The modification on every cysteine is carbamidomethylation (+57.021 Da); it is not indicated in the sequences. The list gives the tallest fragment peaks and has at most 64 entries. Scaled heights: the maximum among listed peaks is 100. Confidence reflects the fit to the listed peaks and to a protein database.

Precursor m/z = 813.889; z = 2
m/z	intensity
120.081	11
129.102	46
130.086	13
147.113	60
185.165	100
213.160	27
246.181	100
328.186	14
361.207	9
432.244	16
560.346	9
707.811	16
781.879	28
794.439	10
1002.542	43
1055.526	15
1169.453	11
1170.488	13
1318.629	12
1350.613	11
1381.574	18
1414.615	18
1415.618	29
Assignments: 147.113 -> y1 | 246.181 -> y2 | 361.207 -> y3 | 432.244 -> y4 | 560.346 -> y5 | 794.439 -> y7 | 1055.526 -> y9 | 1414.615 -> y12 | 707.811 -> y12 2+ | 213.160 -> b2 | 328.186 -> b3 | 129.102 -> y1-H2O | 130.086 -> y1-NH3 | 1350.613 -> y12-CH4SO | 185.165 -> a2 | 120.081 -> F immonium | 1415.618 -> y12 isotope
Peptide: LVDEDM[Oxidation]NSFKADVK
Confidence in the match: 0.99
Modifications: oxidation on M6; Molecular formula: C69H111N17O26S; Monoisotopic mass: 1625.7607 Da; Intensity explained: 80%; Protein's organism: Homo sapiens; Precursor neutral mass: 1625.763 Da; Residues the ladder does not order: L1-V2, E4-D5, M6-N7, S8-F9

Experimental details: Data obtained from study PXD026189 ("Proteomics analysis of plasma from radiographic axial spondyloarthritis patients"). organism=Homo sapiens. The sample: material: depleted plasma; treatment: adalimumab; clinical group: axial spondyloarthritis, non-responder. Cleaved with trypsin. Mass spectrometer: Q Exactive HF.